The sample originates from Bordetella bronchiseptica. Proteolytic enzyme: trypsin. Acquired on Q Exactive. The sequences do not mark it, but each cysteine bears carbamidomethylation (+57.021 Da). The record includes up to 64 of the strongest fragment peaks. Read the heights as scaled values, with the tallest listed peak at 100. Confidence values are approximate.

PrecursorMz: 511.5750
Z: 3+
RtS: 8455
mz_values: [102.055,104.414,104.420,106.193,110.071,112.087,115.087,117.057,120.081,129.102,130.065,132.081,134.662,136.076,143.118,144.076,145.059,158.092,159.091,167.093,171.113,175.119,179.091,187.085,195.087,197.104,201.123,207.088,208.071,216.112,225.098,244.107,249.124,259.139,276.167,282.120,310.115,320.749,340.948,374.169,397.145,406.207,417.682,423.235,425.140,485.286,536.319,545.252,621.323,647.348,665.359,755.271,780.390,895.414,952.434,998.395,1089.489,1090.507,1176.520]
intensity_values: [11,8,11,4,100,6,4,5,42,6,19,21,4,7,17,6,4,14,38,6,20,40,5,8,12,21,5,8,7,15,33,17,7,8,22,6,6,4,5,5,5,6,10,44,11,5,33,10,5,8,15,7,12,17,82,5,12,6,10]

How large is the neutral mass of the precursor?
Mass (neutral) 1531.703 Da, computed as (m/z − 1.00728) × 3.

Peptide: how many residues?
13 residues in total.

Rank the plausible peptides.
- LGWSHGDDELFTR (99%)

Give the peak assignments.
175.119 y1, 276.167 y2, 423.235 y3, 536.319 y4, 665.359 y5, 780.390 y6, 895.414 y7, 952.434 y8, 1089.489 y9, 545.252 y9++, 1176.520 y10, 171.113 b2, 158.092 y1-NH3, 259.139 y2-NH3, 406.207 y3-NH3, 647.348 y5-H2O, 143.118 a2, 167.093 internal HG-CO, 195.087 internal HG, 197.104 internal SH-CO, 207.088 internal SH-H2O, 216.112 internal GW-CO, 225.098 internal SH, 244.107 internal GW, 249.124 internal FT, 282.120 internal SHG, 310.115 internal HGD, 397.145 internal SHGD, 425.140 internal HGDD, 102.055 E immonium, 110.071 H immonium, 112.087 R-NH3 immonium, 120.081 F immonium, 159.091 W immonium

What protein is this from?
Glutamate--tRNA ligase (gltX, Q7WFA9), residues 290 to 302.

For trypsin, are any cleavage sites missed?
None.

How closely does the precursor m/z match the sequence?
Calculated m/z 511.5758 implies an error of -1.6 ppm.